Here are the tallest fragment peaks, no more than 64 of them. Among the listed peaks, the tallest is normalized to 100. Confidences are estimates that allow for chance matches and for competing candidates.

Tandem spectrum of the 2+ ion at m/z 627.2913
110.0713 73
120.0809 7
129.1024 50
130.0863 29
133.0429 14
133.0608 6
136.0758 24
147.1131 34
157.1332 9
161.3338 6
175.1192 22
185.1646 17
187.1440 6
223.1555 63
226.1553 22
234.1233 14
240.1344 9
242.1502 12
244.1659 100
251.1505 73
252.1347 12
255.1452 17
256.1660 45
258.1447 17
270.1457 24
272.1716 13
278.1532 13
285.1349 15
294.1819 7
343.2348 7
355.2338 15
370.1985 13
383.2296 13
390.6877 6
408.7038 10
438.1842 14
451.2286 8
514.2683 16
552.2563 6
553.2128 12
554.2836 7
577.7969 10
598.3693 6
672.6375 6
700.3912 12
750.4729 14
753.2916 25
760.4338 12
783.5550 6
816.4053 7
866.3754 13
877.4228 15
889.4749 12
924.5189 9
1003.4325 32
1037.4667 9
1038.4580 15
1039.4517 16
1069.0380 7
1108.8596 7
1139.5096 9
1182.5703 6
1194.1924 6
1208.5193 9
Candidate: HLHLAEDC(cam)MK - high
Molecular formula: C52H84N16O16S2
Calculated monoisotopic mass: 1252.5693 Da
Bond coverage: 7 of 9
Protein match: Syntaxin-binding protein 1 (STXBP1, P61764)
Position in protein: 347-356
Precursor neutral mass: 1252.568 Da
Order not fixed by the main ion series: H1-L2, A5-E6
Fragment matches:
110.0713: imm(H)
129.1024: y1-H2O
130.0863: y1-NH3
133.0429: imm(C(cam))
147.1131: y1
223.1555: a2
251.1505: b2
278.1532: y2
370.1985: b3-H2O
408.7038: b7(2+)
438.1842: y3
451.2286: internal HLAE
553.2128: y4
753.2916: y6
816.4053: b7
866.3754: y7
1003.4325: y8

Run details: The sample comes from Homo sapiens. The sample: clinical group: histologically normal; time: adult; material: frontal cortex; extract: basic reversed-phase peptide fractionation; method: basic reversed-phase fractionation, LTQ Orbitrap Elite; fraction: 04. Fragmentation technique: HCD.